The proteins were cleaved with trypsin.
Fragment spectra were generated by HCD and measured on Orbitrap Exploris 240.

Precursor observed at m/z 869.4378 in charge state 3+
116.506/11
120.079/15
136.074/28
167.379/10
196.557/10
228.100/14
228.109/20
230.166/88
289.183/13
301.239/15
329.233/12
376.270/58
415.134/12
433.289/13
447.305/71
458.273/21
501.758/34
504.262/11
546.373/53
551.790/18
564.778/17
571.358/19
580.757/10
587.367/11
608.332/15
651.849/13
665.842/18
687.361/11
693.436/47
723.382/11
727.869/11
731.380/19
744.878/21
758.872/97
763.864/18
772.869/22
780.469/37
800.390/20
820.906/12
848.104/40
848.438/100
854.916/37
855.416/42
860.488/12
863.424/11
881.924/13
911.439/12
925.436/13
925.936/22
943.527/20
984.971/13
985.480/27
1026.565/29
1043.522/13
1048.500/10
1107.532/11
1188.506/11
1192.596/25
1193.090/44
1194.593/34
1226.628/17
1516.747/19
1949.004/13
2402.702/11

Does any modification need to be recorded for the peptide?
Yes, modified as follows: a TMT 6/10/11-plex tag on the N-terminus, carbamidomethylation on C4, oxidation on M12 and a TMT 6/10/11-plex tag on K18.

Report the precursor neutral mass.
2605.292 Da = 3 × (m/z − 1.00728).

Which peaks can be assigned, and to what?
{"y1": 376.27, "y2": 447.31, "y3": 546.37, "y4": 693.44, "y5": 780.47, "y6": 943.53, "b1": 329.23, "b2": 458.27, "b3": 571.36, "b4": 731.38, "b6²⁺": 501.76, "b9²⁺": 665.84, "b11": 1516.75, "b11²⁺": 758.87, "y7-CH4SO": 1026.57, "b6-NH3": 985.48, "b8-NH3": 1226.63, "a1": 301.24, "p-CH4SO³⁺": 848.10, "p-H2O³⁺": 863.42, "immonium F": 120.08, "immonium Y": 136.07, "whole tag": 230.17, "p-CH4SO³⁺ 13C": 848.44}

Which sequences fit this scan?
[+229.1629]-VEIC[+57.0215]RDQLSADM[+15.9949]YSFVAK[+229.1629]
How sure: 99%
Alternatives: none in contention

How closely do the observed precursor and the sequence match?
Taking 869.4501 as the calculated m/z, the error equals -14.2 ppm.